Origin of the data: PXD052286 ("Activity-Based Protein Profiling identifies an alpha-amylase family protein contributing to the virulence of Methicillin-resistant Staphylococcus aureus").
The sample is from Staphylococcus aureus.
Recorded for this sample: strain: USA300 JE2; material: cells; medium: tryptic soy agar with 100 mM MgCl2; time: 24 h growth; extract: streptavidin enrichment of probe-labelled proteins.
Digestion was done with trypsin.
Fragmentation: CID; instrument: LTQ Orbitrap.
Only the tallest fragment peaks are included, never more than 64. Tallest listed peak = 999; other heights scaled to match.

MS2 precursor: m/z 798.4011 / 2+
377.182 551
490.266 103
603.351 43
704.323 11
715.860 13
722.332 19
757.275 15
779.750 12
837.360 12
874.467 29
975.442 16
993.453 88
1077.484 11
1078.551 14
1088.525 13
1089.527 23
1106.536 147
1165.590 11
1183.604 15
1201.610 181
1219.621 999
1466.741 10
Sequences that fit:
1. ETSLSGFDGVLIPGGF - almost certain, 99%
Chemical formula: C73H110N16O24; Theoretical neutral mass: 1594.7879 Da; Cleavages seen: 8 of 15; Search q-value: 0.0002; Protein match: Phosphoribosylformylglycinamidine synthase subunit PurQ (purQ, P65904); Protein positions: 35-50; Measured neutral mass: 1594.788 Da; Specificity: one end was not made by the enzyme
Peaks accounted for:
ion	m/z
b(12)	1219.62
y(4)	377.18
b(12)-H2O	1201.61
b(11)	1106.54
y(5)	490.27
b(10)	993.45
y(6)	603.35
y(9)	874.47
b(7)	722.33
b(10)-H2O	975.44
y(11)	1078.55
b(11)-H2O	1088.53
b(8)	837.36
b(7)-H2O	704.32
y(12)	1165.59
y(15)	1466.74